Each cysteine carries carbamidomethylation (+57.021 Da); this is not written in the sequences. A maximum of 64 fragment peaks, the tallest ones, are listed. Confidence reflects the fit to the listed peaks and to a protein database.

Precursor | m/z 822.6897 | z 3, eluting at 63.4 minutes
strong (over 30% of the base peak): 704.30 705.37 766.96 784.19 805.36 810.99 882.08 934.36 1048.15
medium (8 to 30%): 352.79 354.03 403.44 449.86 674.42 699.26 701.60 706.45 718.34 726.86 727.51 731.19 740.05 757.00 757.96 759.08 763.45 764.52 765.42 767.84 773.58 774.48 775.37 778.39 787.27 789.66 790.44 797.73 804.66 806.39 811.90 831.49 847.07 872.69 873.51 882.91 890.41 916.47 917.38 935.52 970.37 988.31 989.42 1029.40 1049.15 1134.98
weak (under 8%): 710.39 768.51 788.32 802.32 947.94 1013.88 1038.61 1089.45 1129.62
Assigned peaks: y6 (704.30), y6²⁺ (352.79), y7 +T (805.36), y8 +E (934.36), y13²⁺ (740.05), y15²⁺ +TI (847.07), b9 (988.31), b10 +T (1089.45), b13²⁺ +DTN (710.39), b14²⁺ +L (766.96), b15²⁺ +E (831.49), b16²⁺ +T (882.08), y8-H2O (916.47), y9-H2O (1029.40), y19-H2O²⁺ (1048.15), b9-H3PO4 (890.41), b9-H2O (970.37), b14-H2O²⁺ (757.96), y6 M+1 (705.37), y7 M+1 (806.39), y8 M+1 (935.52), b9 M+1 (989.42)
Best candidate: GDT(ph)PPPETITDTNLETPSDTER (fairly high, 90%)
Modified residues: phosphorylation on T3 | Elemental formula: C98H157N26O46P | Calculated monoisotopic mass: 2465.0483 Da | Mass error: -0.4 ppm | Share of listed intensity explained: 51% | Taxon: Mus musculus | Measured neutral mass: 2465.047 Da | Residues the ladder does not order: G1-E7, T8-I9, D11-N13, P17-R22

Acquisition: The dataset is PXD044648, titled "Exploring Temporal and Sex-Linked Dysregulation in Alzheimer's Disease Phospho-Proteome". Taxon: Mus musculus. Conditions of this sample: material: hippocampus; time: 9 months of age; extract: TiO2-enriched phosphopeptides. The digesting enzyme was trypsin. The measurements used LTQ Orbitrap Elite as the mass spectrometer and CID for fragmentation. The fragment scans are low resolution (about ±0.5 m/z).